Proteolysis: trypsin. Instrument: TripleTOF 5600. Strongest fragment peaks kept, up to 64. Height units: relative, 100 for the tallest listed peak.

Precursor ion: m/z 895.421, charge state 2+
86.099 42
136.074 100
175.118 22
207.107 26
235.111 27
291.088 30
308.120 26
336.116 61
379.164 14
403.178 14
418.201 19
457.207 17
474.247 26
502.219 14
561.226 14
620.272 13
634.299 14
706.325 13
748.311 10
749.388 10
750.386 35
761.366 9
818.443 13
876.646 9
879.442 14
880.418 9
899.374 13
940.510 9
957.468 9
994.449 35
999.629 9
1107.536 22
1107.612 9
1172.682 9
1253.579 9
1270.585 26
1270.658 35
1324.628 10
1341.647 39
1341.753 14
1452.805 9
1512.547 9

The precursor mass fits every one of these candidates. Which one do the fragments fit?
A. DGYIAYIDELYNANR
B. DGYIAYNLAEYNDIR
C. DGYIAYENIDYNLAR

Best fit: A
Matching b and y ions: 9 for A, 6 for B and 5 for C.

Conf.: firm
Fragment annotation: 175.118 [y1] | 474.247 [y4] | 750.386 [y6] | 879.442 [y7] | 994.449 [y8] | 1107.536 [y9] | 1270.585 [y10] | 1341.647 [y11] | 336.116 [b3] | 457.207 [y4-NH3] | 620.272 [y5-NH3] | 1253.579 [y10-NH3] | 1324.628 [y11-NH3] | 502.219 [b5-H2O] | 308.120 [a3] | 86.099 [imm. L/I] | 136.074 [imm. Y]